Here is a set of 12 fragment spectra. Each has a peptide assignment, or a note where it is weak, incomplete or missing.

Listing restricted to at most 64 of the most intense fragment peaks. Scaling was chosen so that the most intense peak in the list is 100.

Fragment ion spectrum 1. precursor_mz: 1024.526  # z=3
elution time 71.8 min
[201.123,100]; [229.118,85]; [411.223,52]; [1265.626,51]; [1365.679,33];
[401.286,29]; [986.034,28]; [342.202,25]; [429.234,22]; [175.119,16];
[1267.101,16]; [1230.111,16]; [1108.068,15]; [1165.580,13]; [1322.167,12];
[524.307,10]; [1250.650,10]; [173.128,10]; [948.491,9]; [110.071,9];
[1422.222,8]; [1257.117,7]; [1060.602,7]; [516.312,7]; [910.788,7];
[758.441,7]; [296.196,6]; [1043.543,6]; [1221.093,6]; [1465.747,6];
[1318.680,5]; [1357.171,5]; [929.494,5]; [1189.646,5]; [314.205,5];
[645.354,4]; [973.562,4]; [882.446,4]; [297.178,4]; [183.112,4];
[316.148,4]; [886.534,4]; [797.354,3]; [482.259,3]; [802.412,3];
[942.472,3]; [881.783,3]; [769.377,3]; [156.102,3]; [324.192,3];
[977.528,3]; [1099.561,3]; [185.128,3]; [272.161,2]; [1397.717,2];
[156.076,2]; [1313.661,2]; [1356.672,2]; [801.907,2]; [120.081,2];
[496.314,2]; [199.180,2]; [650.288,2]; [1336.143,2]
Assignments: [(175.119, "y1"), (401.286, "y3"), (516.312, "y4"), (645.354, "y5"), (758.441, "y6"), (886.534, "y7"), (973.562, "y8"), (1060.602, "y9"), (1189.646, "y10"), (1318.680, "y11"), (1465.747, "y12"), (801.907, "y13^2+"), (929.494, "y15^2+"), (986.034, "y16^2+"), (1043.543, "y17^2+"), (1108.068, "y18^2+"), (1165.580, "y19^2+"), (1230.111, "y20^2+"), (1265.626, "y21^2+"), (1322.167, "y22^2+"), (1365.679, "y23^2+"), (910.788, "y23^3+"), (1422.222, "y24^2+"), (229.118, "b2"), (342.202, "b3"), (429.234, "b4"), (1336.143, "b23^2+"), (977.528, "y16-NH3^2+"), (1099.561, "y18-NH3^2+"), (1221.093, "y20-H2O^2+"), (1257.117, "y21-NH3^2+"), (1313.661, "y22-NH3^2+"), (1356.672, "y23-H2O^2+"), (1357.171, "y23-NH3^2+"), (324.192, "b3-H2O"), (411.223, "b4-H2O"), (524.307, "b5-H2O"), (201.123, "a2"), (314.205, "a3"), (185.128, "int. IA"), (272.161, "int. SIA"), (110.071, "imm. H"), (120.081, "imm. F"), (802.412, "y13^2+ isotope")]
Best match: DIISIAEDEDLRVHFEESSKLEDLLR (0.99)
Share of listed intensity explained: 87%
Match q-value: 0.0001
Stretches of unproven order: D1-I2, R12-V13

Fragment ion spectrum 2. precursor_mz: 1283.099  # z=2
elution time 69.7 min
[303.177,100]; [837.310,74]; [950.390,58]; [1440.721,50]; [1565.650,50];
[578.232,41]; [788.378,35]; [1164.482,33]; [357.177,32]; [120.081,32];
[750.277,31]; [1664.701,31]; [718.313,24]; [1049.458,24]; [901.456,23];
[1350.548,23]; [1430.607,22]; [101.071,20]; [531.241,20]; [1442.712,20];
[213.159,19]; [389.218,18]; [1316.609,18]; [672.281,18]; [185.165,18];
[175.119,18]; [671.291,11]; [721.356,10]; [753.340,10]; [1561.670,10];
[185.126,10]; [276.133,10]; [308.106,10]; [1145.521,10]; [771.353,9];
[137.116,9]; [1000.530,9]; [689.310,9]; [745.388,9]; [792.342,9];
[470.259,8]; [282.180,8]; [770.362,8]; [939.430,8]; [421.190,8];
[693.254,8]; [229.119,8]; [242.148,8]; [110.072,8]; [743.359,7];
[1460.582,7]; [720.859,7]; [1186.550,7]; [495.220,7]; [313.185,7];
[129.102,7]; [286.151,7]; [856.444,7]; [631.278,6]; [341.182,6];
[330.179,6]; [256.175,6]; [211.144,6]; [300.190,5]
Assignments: [(175.119, "y1"), (303.177, "y2"), (578.232, "y4"), (693.254, "y5"), (750.277, "y6"), (837.310, "y7"), (950.390, "y8"), (1049.458, "y9"), (1164.482, "y10"), (1350.548, "y11"), (1565.650, "y13"), (1664.701, "y14"), (213.159, "b2"), (300.190, "b3"), (788.378, "b8"), (901.456, "b9"), (1000.530, "b10"), (286.151, "y2-NH3"), (282.180, "b3-H2O"), (770.362, "b8-H2O"), (771.353, "b8-NH3"), (185.165, "a2"), (101.071, "imm. Q")]
Best match: LVSASTDNIVSQWDVLSGDC[Carbamidomethyl]DQR (0.99)
Share of listed intensity explained: 56%
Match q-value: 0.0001
Stretches of unproven order: L1-V2, A4-N8, S11-Q12, C20-D21

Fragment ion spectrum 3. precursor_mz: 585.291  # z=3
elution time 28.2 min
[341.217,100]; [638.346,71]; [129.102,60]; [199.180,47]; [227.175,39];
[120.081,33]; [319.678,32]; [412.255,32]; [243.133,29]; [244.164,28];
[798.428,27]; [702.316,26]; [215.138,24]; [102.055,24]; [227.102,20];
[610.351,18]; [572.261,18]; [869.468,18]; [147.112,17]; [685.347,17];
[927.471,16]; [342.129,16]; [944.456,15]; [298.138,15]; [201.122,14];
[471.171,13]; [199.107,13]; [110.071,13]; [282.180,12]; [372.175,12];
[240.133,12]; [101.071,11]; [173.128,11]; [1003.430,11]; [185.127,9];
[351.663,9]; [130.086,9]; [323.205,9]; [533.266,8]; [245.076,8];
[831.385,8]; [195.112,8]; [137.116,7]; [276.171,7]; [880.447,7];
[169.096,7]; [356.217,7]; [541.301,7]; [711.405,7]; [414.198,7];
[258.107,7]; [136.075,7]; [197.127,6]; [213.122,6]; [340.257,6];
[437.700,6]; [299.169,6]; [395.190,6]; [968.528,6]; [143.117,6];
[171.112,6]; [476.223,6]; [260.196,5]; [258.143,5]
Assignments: [(147.112, "y1"), (244.164, "y2"), (341.217, "y3"), (171.112, "y3^2+"), (412.255, "y4"), (541.301, "y5"), (638.346, "y6"), (319.678, "y6^2+"), (276.171, "b2"), (533.266, "b4"), (437.700, "b7^2+"), (1003.430, "b8"), (129.102, "y1-H2O"), (130.086, "y1-NH3"), (323.205, "y3-H2O"), (298.138, "int. PEA"), (342.129, "int. PED"), (395.190, "int. PEAP"), (471.171, "int. EPED"), (101.071, "imm. Q"), (102.055, "imm. E"), (120.081, "imm. F")]
Best match: FKQEPEDELPEAPPK (0.99)
Share of listed intensity explained: 48%
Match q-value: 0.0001
Stretches of unproven order: F1-K2, Q3-E4, P5-D7

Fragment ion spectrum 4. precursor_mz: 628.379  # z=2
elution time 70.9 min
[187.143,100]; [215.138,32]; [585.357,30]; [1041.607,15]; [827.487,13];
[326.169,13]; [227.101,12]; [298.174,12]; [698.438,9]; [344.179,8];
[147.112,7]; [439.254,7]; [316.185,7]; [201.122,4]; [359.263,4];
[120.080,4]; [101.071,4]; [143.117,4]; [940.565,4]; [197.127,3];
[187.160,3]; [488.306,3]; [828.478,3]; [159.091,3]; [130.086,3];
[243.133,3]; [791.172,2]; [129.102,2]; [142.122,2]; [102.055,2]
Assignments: [(147.112, "y1"), (359.263, "y3"), (488.306, "y4"), (585.357, "y5"), (698.438, "y6"), (827.487, "y7"), (940.565, "y8"), (1041.607, "y9"), (215.138, "b2"), (316.185, "b3"), (129.102, "y1-H2O"), (130.086, "y1-NH3"), (197.127, "b2-H2O"), (298.174, "b3-H2O"), (187.143, "a2"), (227.101, "int. PE"), (243.133, "int. IE"), (326.169, "int. PEV"), (344.179, "int. TIE"), (439.254, "int. IPEV"), (102.055, "imm. E")]
Best match: TITIEIPEVLK (0.99)
Share of listed intensity explained: 91%
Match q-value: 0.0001
Stretches of unproven order: T1-I2, V9-L10

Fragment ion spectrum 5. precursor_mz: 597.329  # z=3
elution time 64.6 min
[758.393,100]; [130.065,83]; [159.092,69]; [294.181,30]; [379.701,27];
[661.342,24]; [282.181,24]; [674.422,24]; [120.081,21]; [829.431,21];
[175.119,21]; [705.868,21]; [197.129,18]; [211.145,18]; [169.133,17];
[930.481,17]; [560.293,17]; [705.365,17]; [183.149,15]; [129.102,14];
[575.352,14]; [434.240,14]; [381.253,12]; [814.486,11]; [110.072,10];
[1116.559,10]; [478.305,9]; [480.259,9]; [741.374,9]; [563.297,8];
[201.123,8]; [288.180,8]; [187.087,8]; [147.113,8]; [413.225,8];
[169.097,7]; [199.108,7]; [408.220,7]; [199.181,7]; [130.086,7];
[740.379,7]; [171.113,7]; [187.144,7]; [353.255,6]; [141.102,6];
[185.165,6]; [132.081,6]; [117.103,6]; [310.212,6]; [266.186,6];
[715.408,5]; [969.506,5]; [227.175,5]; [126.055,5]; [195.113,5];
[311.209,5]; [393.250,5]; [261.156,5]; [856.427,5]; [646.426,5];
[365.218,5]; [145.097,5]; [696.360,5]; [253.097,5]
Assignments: [(175.119, "y1"), (413.225, "y3"), (560.293, "y4"), (661.342, "y5"), (758.393, "y6"), (379.701, "y6^2+"), (829.431, "y7"), (930.481, "y8"), (1116.559, "y9"), (705.365, "y12^2+"), (197.129, "b2"), (310.212, "b3"), (381.253, "b4"), (478.305, "b5"), (575.352, "b6"), (674.422, "b7"), (740.379, "y6-H2O"), (741.374, "y6-NH3"), (696.360, "y12-H2O^2+"), (169.133, "a2"), (353.255, "a4"), (646.426, "a7"), (141.102, "int. AP-CO"), (169.097, "int. AP"), (171.113, "int. PT-CO"), (183.149, "int. PL-CO"), (195.113, "int. PP"), (199.108, "int. PT"), (211.145, "int. PL"), (282.181, "int. PLA"), (294.181, "int. PPV"), (365.218, "int. APPV"), (480.259, "int. PPVW"), (110.072, "imm. H"), (120.081, "imm. F"), (159.092, "imm. W"), (705.868, "y12^2+ isotope")]
Best match: VPLAPPVWTAPTFTHR (0.99)
Share of listed intensity explained: 71%
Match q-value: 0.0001
Stretches of unproven order: V1-P2, T14-H15

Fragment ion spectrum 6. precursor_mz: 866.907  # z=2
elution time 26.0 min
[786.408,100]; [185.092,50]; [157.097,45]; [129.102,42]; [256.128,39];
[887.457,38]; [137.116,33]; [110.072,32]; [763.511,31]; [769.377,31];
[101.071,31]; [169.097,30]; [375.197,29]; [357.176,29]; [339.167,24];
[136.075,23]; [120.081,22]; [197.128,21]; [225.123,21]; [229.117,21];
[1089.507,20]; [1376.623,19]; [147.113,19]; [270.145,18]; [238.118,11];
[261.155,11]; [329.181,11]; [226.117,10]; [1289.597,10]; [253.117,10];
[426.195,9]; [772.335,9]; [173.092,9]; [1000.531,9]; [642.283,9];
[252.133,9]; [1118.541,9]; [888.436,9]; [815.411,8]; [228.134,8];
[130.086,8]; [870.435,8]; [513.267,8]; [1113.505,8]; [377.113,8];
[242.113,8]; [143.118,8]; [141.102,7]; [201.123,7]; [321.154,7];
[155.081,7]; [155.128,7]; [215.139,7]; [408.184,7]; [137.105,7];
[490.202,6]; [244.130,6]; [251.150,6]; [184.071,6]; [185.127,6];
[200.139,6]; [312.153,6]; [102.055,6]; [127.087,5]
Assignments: [(147.113, "y1"), (261.155, "y2"), (375.197, "y3"), (786.408, "y7"), (887.457, "y8"), (1000.531, "y9"), (1289.597, "y11"), (1376.623, "y12"), (185.092, "b2"), (256.128, "b3"), (357.176, "b4"), (129.102, "y1-H2O"), (130.086, "y1-NH3"), (244.130, "y2-NH3"), (769.377, "y7-NH3"), (870.435, "y8-NH3"), (238.118, "b3-H2O"), (339.167, "b4-H2O"), (426.195, "b5-H2O"), (157.097, "a2"), (228.134, "a3"), (329.181, "a4"), (141.102, "int. PA-CO"), (155.081, "int. AT-H2O"), (169.097, "int. PA"), (173.092, "int. AT"), (197.128, "int. LT-H2O"), (215.139, "int. LT"), (252.133, "int. PAT-H2O"), (270.145, "int. PAT"), (377.113, "int. SC[Carbamidomethyl]E"), (102.055, "imm. E")]
Best match: SPATSC[Carbamidomethyl]ELTPSNLNNK (0.90)
Share of listed intensity explained: 63%
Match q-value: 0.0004
Stretches of unproven order: S1-P2, C6-E7, P10-L13

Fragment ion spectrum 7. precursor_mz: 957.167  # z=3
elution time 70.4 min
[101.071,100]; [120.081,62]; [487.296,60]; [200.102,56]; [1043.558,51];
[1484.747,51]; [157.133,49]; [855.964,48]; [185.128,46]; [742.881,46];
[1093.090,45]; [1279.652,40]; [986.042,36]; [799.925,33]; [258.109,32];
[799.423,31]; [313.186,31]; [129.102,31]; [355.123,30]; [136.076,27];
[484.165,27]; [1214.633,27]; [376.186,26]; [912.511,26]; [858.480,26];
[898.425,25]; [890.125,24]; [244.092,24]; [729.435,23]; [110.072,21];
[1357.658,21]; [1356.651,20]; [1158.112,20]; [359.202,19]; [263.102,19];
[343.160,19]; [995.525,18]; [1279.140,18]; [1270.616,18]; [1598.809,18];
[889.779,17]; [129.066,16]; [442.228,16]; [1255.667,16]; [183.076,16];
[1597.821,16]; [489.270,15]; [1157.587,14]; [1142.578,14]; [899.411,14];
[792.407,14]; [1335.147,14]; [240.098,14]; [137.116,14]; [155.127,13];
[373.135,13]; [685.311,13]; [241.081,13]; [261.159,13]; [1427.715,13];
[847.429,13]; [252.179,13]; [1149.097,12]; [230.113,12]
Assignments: [(487.296, "y4"), (729.435, "y6"), (858.480, "y7"), (995.525, "y8"), (1255.667, "y10"), (1427.715, "y12"), (1484.747, "y13"), (742.881, "y13^2+"), (1597.821, "y14"), (799.423, "y14^2+"), (855.964, "y15^2+"), (912.511, "y16^2+"), (986.042, "y17^2+"), (1043.558, "y18^2+"), (1093.090, "y19^2+"), (1214.633, "y21^2+"), (1279.140, "y22^2+"), (185.128, "b2"), (313.186, "b3"), (442.228, "b4"), (685.311, "b6"), (899.411, "b8"), (129.102, "y1-H2O"), (489.270, "y8-H2O^2+"), (1149.097, "y20-NH3^2+"), (157.133, "a2"), (200.102, "int. AQ"), (230.113, "int. QE-CO"), (240.098, "int. QE-H2O"), (244.092, "int. EN"), (258.109, "int. QE"), (261.159, "int. FI"), (263.102, "int. DF"), (343.160, "int. NEV"), (355.123, "int. ENE-H2O"), (373.135, "int. ENE"), (376.186, "int. DFI"), (101.071, "imm. Q"), (110.072, "imm. H"), (120.081, "imm. F"), (799.925, "y14^2+ isotope"), (1279.652, "y22^2+ isotope")]
Best match: LAQENEVDFILLGGDLFHENKPSRK (0.99)
Share of listed intensity explained: 77%
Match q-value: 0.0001
Stretches of unproven order: L1-A2, N5-E6, G14-D15, L16-F17, N20-K21, P22-K25

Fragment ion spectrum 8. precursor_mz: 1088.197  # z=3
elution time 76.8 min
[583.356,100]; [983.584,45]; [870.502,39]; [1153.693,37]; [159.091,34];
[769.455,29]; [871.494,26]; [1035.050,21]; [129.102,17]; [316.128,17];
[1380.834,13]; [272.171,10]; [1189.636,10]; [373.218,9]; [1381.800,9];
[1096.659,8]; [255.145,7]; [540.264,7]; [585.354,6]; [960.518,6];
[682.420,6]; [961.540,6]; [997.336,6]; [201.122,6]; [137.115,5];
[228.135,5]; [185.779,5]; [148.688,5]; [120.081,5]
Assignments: [(272.171, "y2"), (373.218, "y3"), (583.356, "y5"), (682.420, "y6"), (769.455, "y7"), (870.502, "y8"), (983.584, "y9"), (1096.659, "y10"), (1153.693, "y11"), (255.145, "y2-NH3"), (228.135, "int. GGL"), (316.128, "int. WE"), (120.081, "imm. F"), (159.091, "imm. W")]
Best match: VDFKEDC[Carbamidomethyl]EAENVWEMGGLGILTSVPITPR (0.90)
Share of listed intensity explained: 70%
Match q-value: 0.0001
Stretches of unproven order: V1-L18, P25-I26, P28-R29

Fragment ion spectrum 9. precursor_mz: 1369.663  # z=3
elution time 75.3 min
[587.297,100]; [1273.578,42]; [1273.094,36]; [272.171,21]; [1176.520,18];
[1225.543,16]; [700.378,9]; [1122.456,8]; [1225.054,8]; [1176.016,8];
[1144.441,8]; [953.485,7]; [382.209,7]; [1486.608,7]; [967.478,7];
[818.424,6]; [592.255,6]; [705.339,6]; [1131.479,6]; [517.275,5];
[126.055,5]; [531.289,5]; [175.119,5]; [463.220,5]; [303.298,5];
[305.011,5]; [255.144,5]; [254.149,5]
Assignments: [(175.119, "y1"), (272.171, "y2"), (587.297, "y5"), (700.378, "y6"), (1176.016, "y21^2+"), (1273.094, "y23^2+"), (705.339, "b6"), (818.424, "b7"), (255.144, "y2-NH3"), (254.149, "int. PGV"), (382.209, "int. PGVQ"), (463.220, "int. LEGY"), (517.275, "int. PPPPQ"), (1176.520, "y21^2+ isotope")]
Best match: LLEGYEIYVTPGVQPPPPQMGEIISC[Carbamidomethyl]C[Carbamidomethyl]GGTYLPSMPR (0.60)

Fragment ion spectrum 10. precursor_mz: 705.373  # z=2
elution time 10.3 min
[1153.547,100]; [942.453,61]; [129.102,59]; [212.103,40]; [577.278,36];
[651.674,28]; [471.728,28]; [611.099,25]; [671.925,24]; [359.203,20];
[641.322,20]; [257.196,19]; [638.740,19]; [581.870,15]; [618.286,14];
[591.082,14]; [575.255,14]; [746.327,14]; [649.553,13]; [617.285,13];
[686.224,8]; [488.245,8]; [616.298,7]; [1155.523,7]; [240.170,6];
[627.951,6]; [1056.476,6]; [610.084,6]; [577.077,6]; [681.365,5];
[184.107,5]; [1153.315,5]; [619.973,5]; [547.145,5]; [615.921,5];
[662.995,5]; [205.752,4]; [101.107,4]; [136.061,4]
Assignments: [(359.203, "y3"), (488.245, "y4"), (617.285, "y5"), (746.327, "y6"), (942.453, "y8"), (471.728, "y8^2+"), (1153.547, "y10"), (577.278, "y10^2+"), (641.322, "y11^2+"), (257.196, "b2"), (240.170, "b2-NH3"), (101.107, "a1"), (184.107, "int. PN-CO"), (212.103, "int. PN")]
Best match: KKPNPVEEEPSR (0.99)
Share of listed intensity explained: 55%
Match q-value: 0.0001
Stretches of unproven order: P3-N4, P5-V6, P10-R12

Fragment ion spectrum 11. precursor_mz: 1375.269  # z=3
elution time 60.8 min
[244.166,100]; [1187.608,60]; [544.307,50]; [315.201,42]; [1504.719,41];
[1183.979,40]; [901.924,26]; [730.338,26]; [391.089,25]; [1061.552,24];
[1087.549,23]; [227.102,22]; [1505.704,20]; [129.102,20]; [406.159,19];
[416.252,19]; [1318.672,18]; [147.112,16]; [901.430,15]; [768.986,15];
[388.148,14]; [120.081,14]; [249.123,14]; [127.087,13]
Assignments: [(147.112, "y1"), (244.166, "y2"), (315.201, "y3"), (416.252, "y4"), (544.307, "y5"), (1187.608, "y11"), (1318.672, "y12"), (1504.719, "y14"), (901.430, "y17^2+"), (406.159, "b3"), (1087.549, "b9"), (129.102, "y1-H2O"), (388.148, "b3-H2O"), (730.338, "b6-H2O"), (249.123, "a2"), (227.102, "int. PE"), (391.089, "int. C[Carbamidomethyl]DD"), (120.081, "imm. F"), (901.924, "y17^2+ isotope")]
Best match: EFEVKDPELEAQGDDMVC[Carbamidomethyl]DDPEAGEMTSENLVQTAPK (0.90)
Share of listed intensity explained: 83%
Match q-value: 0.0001
Stretches of unproven order: E1-E3, V4-L9, E10-D20, P21-A23, G24-E25, T27-V32

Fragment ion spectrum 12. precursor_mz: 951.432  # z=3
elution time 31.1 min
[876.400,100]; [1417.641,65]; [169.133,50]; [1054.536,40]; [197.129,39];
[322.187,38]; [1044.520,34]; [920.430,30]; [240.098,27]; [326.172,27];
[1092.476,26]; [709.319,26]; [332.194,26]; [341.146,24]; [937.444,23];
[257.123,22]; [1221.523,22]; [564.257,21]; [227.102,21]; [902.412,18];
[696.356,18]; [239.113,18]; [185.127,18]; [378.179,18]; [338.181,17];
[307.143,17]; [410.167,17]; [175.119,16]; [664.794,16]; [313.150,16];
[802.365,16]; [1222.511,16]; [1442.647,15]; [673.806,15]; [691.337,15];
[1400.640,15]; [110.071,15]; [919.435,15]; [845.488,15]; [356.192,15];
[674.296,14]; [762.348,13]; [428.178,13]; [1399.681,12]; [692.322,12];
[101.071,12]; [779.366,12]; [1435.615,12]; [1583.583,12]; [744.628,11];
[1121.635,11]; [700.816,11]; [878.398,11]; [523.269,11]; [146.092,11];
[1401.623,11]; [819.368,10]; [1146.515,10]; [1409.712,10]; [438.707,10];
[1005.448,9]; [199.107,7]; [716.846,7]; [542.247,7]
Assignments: [(307.143, "y2"), (378.179, "y3"), (564.257, "y4"), (692.322, "y5"), (876.400, "y7"), (438.707, "y7^2+"), (1005.448, "y8"), (1092.476, "y9"), (1221.523, "y10"), (1417.641, "y12"), (709.319, "y12^2+"), (257.123, "b3"), (779.366, "b9"), (937.444, "b11"), (1400.640, "y12-NH3"), (700.816, "y12-NH3^2+"), (239.113, "b3-H2O"), (240.098, "b3-NH3"), (762.348, "b9-NH3"), (819.368, "b10-NH3"), (919.435, "b11-H2O"), (920.430, "b11-NH3"), (1146.515, "b13-NH3"), (673.806, "b15-H2O^2+"), (674.296, "b15-NH3^2+"), (101.071, "a1"), (169.133, "int. PV-CO"), (197.129, "int. PV"), (199.107, "int. TP"), (227.102, "int. PE"), (313.150, "int. PSQ"), (326.172, "int. PVE"), (341.146, "int. PEN"), (428.178, "int. PENS"), (542.247, "int. PVESE"), (110.071, "imm. H")]
Best match: QAGSGVHAAGTPENSAPVESEPSQWAC[Carbamidomethyl]K (0.90)
Share of listed intensity explained: 63%
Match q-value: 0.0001
Stretches of unproven order: Q1-G3, S4-A9, G10-T11, P12-A16, P17-V18, P22-S23, C27-K28

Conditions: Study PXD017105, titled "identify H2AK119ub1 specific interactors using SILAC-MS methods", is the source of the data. Sample organism: Homo sapiens. SILAC-labelled 293T nuclear extract; pull-down with biotinylated H2A or H2AK119ub1 mononucleosomes on streptavidin beads; light and heavy eluates combined, in-gel digested; nano-LC-MS/MS on Easy nLC 1000 with Q Exactive. Sample conditions: strain: HEK293T; material: nuclear extract pull-down; extract: mononucleosome pull-down, in-gel digest; bait: H2AK119ub1 mononucleosome and unmodified H2A mononucleosome mixed. Peptides were generated by digestion with trypsin. Instrument = Q Exactive; fragmentation = HCD.